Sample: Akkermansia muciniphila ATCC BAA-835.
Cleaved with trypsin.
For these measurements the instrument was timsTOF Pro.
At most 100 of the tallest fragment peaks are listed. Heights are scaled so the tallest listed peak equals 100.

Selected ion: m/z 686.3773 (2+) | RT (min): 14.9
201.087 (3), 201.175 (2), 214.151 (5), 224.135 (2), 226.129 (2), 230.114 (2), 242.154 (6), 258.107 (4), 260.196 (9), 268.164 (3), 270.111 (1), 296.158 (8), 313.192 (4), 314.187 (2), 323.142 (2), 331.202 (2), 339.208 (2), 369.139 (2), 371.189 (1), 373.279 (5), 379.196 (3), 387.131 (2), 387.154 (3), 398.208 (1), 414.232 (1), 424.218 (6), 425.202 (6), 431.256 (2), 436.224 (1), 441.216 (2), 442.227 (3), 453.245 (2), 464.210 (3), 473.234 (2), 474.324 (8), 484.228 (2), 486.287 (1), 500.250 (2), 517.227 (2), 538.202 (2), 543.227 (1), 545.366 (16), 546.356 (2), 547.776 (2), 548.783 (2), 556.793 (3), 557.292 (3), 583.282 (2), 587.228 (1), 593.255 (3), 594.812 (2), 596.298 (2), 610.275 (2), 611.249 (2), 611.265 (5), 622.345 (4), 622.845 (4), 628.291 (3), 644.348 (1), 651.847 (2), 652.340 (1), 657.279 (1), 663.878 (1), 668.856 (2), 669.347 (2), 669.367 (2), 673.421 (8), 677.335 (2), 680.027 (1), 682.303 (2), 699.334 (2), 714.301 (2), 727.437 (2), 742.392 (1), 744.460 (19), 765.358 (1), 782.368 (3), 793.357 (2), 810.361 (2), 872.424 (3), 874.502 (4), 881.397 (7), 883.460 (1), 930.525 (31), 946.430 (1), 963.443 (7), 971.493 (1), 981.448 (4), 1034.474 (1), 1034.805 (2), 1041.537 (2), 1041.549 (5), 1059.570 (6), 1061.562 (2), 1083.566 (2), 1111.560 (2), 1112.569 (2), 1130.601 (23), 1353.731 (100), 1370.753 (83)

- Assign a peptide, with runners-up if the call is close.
  QLAEGEAQATLLK (firm, 99%)

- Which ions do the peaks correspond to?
  260.196 -> y2 | 373.279 -> y3 | 474.324 -> y4 | 545.366 -> y5 | 673.421 -> y6 | 744.460 -> y7 | 930.525 -> y9 | 1059.570 -> y10 | 1130.601 -> y11 | 622.345 -> y12++ | 313.192 -> b3 | 442.227 -> b4 | 628.291 -> b6 | 699.334 -> b7 | 1112.569 -> b11 | 727.437 -> y7-NH3 | 1041.549 -> y10-H2O | 556.793 -> y11-H2O++ | 557.292 -> y11-NH3++ | 296.158 -> b3-NH3 | 424.218 -> b4-H2O | 425.202 -> b4-NH3 | 610.275 -> b6-H2O | 611.265 -> b6-NH3 | 682.303 -> b7-NH3 | 810.361 -> b8-NH3 | 881.397 -> b9-NH3 | 981.448 -> b10-H2O | 214.151 -> a2 | 414.232 -> a4 | 258.107 -> internal-AEG | 371.189 -> internal-LAEG | 622.845 -> y12++ isotope

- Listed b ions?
  b3, b4, b6, b7 and b11.

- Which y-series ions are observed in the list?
  y2, y3, y4, y5, y6, y7, y9, y10, y11 and y12.